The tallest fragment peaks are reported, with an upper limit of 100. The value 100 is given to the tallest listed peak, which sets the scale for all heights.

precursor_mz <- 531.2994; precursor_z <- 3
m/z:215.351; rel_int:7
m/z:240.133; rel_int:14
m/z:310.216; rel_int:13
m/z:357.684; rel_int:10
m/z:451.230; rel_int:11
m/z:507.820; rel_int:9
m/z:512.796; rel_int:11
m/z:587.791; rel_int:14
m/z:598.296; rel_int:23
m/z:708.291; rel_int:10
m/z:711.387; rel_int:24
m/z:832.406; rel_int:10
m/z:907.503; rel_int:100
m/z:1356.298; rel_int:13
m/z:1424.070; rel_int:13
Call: LKDAEKPVLFFER
Assignment confidence: 90%
Modified residues: none
Theoretical neutral mass: 1590.8770 Da
Explained intensity: 56%
Bonds covered: 4 of 12
Source protein: Deoxycytidine kinase (DCK, P27707)
Position in protein: 116-128
Order not fixed by the main ion series: L1-K6, P7-V8, F11-R13
Peak identities: {"y3": 451.230, "y4": 598.296, "y5": 711.387, "y7": 907.503}

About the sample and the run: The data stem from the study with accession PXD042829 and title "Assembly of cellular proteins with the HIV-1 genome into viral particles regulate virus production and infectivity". Sample: Homo sapiens. Recorded for this sample: strain: Jurkat Flp-In T-REx; material: GFP-trap immunoprecipitate from cell lysate. Cleaved with trypsin. MS used: Q Exactive. Fragment peaks have been charge-reduced to 1+ wherever their charge could be determined.